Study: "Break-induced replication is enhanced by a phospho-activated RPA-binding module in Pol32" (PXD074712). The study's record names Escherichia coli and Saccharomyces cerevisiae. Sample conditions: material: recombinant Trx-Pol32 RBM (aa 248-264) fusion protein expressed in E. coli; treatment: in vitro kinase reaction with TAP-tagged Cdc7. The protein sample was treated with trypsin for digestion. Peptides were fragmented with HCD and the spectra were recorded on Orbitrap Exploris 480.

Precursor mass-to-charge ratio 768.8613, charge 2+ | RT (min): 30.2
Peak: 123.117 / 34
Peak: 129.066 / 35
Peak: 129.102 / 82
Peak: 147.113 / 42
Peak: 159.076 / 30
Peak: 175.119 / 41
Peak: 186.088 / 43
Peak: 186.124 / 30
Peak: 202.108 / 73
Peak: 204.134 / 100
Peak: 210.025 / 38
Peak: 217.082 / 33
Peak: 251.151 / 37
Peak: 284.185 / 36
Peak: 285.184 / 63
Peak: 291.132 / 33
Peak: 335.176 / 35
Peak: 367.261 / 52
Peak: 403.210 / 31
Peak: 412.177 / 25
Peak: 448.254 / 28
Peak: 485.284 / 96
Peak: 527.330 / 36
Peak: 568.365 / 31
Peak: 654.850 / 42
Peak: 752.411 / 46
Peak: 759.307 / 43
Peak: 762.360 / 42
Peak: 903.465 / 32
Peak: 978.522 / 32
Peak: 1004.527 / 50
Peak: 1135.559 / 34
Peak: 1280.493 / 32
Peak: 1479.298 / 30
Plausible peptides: {"TDGQMTNNNLLMGK": 0.99}
Modifications: none; Molecular formula: C61H105N19O23S2; Precursor error: +0.5 ppm; Bond coverage: 8 of 13; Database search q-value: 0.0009; Species: Escherichia coli; Measured neutral mass: 1535.708 Da
Matched peaks:
129.102,y_1-H2O
147.113,y_1
186.124,y_2-H2O
204.134,y_2
217.082,b_2
335.176,y_3
448.254,y_4
903.465,y_8
1004.527,y_9
1135.559,y_10